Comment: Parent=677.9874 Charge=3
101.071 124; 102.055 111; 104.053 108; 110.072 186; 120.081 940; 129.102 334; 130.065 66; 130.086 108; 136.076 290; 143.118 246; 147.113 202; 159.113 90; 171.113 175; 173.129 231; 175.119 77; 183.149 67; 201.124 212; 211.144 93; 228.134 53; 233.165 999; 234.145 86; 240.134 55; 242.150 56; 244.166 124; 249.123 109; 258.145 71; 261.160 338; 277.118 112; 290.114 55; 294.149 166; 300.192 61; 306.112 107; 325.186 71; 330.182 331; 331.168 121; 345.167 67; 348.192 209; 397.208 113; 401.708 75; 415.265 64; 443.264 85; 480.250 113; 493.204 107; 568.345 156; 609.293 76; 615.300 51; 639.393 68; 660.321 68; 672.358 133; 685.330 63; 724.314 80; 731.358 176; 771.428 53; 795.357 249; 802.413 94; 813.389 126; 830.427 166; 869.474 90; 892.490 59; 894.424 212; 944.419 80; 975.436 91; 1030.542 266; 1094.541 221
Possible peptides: {"ETFHGLQMINNDQDIEK": 0.90}
Modified residues: none
Monoisotopic mass: 2030.9368 Da
Backbone bonds with an ion: 4 of 16
Measured neutral mass: 2030.940 Da
Residues whose order the peaks leave open: E1-L6, M8-I9, N10-E16
Fragment annotation: 101.071 imm(Q); 102.055 a1; 104.053 imm(M); 110.072 imm(H); 120.081 imm(F); 129.102 y1-H2O; 130.086 y1-NH3; 147.113 y1; 258.145 y2-H2O; 615.300 y5-NH3; 685.330 b6; 813.389 b7; 975.436 y8

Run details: The sample was prepared from Drosophila melanogaster. Peptides were produced with trypsin as the protease. Instrument used: Q Exactive. Fragmentation used: HCD.